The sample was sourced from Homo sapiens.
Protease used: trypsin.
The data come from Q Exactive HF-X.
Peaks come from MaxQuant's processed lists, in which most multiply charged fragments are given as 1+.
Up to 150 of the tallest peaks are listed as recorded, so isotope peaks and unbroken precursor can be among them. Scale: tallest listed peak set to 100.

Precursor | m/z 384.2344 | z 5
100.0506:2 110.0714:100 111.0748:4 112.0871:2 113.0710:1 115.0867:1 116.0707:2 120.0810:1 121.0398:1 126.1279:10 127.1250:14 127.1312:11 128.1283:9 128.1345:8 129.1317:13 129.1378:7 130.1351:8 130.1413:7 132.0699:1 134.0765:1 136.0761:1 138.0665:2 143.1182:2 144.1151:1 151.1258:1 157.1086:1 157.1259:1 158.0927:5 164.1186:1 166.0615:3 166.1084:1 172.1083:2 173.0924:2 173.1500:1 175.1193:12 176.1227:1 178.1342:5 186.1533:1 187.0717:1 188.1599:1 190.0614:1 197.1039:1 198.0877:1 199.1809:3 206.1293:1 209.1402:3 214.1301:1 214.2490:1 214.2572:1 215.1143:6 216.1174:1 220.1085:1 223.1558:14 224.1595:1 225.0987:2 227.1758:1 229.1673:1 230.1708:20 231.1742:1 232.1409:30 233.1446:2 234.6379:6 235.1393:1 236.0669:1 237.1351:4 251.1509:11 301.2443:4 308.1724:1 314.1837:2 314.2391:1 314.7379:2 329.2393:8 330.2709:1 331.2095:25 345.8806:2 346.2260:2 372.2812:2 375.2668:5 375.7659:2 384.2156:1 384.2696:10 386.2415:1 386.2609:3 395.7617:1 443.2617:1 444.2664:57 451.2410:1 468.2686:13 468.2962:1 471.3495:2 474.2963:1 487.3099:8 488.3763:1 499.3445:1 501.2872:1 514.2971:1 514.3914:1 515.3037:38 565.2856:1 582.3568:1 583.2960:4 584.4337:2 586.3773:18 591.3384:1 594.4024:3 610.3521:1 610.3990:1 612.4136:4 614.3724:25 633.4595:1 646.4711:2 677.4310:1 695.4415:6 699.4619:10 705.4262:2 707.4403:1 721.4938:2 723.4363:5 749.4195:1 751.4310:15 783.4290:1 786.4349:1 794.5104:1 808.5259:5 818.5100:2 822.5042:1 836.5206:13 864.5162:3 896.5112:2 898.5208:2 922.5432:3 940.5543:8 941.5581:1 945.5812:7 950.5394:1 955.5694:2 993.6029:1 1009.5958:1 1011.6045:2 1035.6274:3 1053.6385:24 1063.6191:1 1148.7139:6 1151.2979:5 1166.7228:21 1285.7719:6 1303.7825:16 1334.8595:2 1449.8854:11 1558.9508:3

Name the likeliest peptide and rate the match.
[+229.1629]-VDAVHLLK[+229.1629]DHVGR
Certainty: secure

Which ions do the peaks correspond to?
175.1193 [y1] | 232.1409 [y2] | 331.2095 [y3] | 166.1084 [y3^2] | 468.2686 [y4] | 234.6379 [y4^2] | 583.2960 [y5] | 940.5543 [y6] | 1053.6385 [y7] | 1166.7228 [y8] | 1303.7825 [y9] | 329.2393 [b1] | 444.2664 [b2] | 515.3037 [b3] | 614.3724 [b4] | 751.4310 [b5] | 864.5162 [b6] | 1334.8595 [b8] | 1449.8854 [b9] | 157.1086 [y1-H2O] | 158.0927 [y1-NH3] | 214.1301 [y2-H2O] | 215.1143 [y2-NH3] | 451.2410 [y4-NH3] | 565.2856 [y5-H2O] | 922.5432 [y6-H2O] | 1035.6274 [y7-H2O] | 1148.7139 [y8-H2O] | 1285.7719 [y9-H2O] | 301.2443 [a1] | 487.3099 [a3] | 586.3773 [a4] | 723.4363 [a5] | 836.5206 [a6] | 187.0717 [DA internal] | 199.1809 [LL-CO internal] | 209.1402 [VH-CO internal] | 223.1558 [HL-CO internal] | 227.1758 [LL internal] | 237.1351 [VH internal] | 251.1509 [HL internal] | 308.1724 [AVH internal] | 471.3495 [LK[+229.1629] internal] | 584.4337 [LLK[+229.1629] internal] | 610.3521 [K[+229.1629]DH internal] | 699.4619 [LLK[+229.1629]D internal] | 721.4938 [HLLK[+229.1629] internal] | 110.0714 [imm H] | 112.0871 [imm R-NH3] | 230.1708 [tag ion] | 126.1279 [reporter] | 127.1250 [reporter] | 127.1312 [reporter] | 128.1283 [reporter] | 128.1345 [reporter] | 129.1317 [reporter] | 129.1378 [reporter] | 130.1351 [reporter] | 130.1413 [reporter] | 111.0748 [imm H M+1] | 176.1227 [y1 M+1] | 216.1174 [y2-NH3 M+1] | 224.1595 [HL-CO internal M+1] | 231.1742 [tag ion M+1] | 233.1446 [y2 M+1] | 235.1393 [y4^2 M+1] | 941.5581 [y6 M+1]

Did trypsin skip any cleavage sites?
1; cleavage was missed after K8.

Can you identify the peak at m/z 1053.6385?
m/z 1053.6385: y7, the last 7 residues (LKDHVGR), charge 1+.

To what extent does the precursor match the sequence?
Taking 384.2345 as the calculated m/z, the error equals -0.3 ppm.

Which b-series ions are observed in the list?
b1, b2, b3, b4, b5, b6, b8 and b9.